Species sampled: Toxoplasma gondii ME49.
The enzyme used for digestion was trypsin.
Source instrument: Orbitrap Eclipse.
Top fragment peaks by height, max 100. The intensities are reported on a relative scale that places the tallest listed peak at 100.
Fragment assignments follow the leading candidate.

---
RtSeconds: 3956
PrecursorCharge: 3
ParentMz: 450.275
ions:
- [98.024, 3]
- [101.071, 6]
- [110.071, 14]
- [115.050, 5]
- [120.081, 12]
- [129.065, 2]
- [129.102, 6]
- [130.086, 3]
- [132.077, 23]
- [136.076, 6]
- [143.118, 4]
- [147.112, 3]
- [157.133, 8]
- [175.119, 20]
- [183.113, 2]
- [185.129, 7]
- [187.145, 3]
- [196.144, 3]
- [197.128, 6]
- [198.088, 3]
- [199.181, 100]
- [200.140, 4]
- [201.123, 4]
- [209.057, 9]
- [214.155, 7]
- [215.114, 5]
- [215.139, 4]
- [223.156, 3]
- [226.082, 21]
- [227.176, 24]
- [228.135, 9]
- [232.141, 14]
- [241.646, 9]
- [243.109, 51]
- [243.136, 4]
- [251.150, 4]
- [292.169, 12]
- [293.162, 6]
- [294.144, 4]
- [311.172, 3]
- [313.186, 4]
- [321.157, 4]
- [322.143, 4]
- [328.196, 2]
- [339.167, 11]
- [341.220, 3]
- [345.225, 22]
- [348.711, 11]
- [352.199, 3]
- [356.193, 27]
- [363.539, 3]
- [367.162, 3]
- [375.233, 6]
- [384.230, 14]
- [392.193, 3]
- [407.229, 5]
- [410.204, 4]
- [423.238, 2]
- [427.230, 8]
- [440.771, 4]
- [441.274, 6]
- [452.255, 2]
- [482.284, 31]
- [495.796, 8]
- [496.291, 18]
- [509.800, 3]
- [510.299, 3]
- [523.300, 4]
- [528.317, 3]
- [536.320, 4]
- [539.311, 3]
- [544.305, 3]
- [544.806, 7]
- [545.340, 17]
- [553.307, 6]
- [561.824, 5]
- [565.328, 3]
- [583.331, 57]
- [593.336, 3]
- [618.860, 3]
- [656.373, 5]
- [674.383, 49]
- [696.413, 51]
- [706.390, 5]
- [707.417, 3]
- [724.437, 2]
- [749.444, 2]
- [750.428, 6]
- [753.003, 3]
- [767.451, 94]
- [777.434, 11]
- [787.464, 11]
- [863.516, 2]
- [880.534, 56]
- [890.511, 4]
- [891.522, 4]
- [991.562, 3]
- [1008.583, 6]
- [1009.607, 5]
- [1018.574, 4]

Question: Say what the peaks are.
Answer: [(175.119, "y1 +R"), (232.141, "y2 +G"), (345.225, "y3 +L"), (482.284, "y4 +H"), (241.646, "y4^2"), (583.331, "y5 +T"), (292.169, "y5^2"), (696.413, "y6 +L"), (348.711, "y6^2"), (767.451, "y7 +A"), (384.230, "y7^2"), (880.534, "y8 +L"), (440.771, "y8^2"), (561.824, "y10^2 +NQ"), (227.176, "b2 +LL"), (341.220, "b3 +N"), (215.114, "y2-17"), (328.196, "y3-17"), (750.428, "y7-17"), (863.516, "y8-17"), (991.562, "y9-17"), (495.796, "y9-18^2"), (496.291, "y9-17^2"), (553.307, "y10-17^2"), (452.255, "b4-17"), (199.181, "a2"), (157.133, "internal-LA-28"), (185.129, "internal-LA"), (187.145, "internal-LT-28"), (197.128, "internal-LT-18"), (200.140, "internal-LN-28"), (215.139, "internal-LT"), (223.156, "internal-HL-28"), (228.135, "internal-LN"), (243.109, "internal-NQ"), (251.150, "internal-HL"), (313.186, "internal-QLA"), (352.199, "internal-LTH"), (356.193, "internal-LNQ"), (423.238, "internal-ALTH"), (427.230, "internal-NQLA"), (101.071, "imm. Q"), (110.071, "imm. H")]

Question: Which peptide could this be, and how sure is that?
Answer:
1) LLNQLALTHLGR | 99%

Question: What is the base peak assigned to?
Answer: The peak at m/z 199.181 is a2: the first 2 residues (LL), charge 1+, minus CO.

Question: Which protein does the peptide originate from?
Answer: Arginyl-tRNA synthetase (TGME49_270690, S8GIW4), residues 770 to 781.

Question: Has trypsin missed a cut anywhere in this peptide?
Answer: No, none.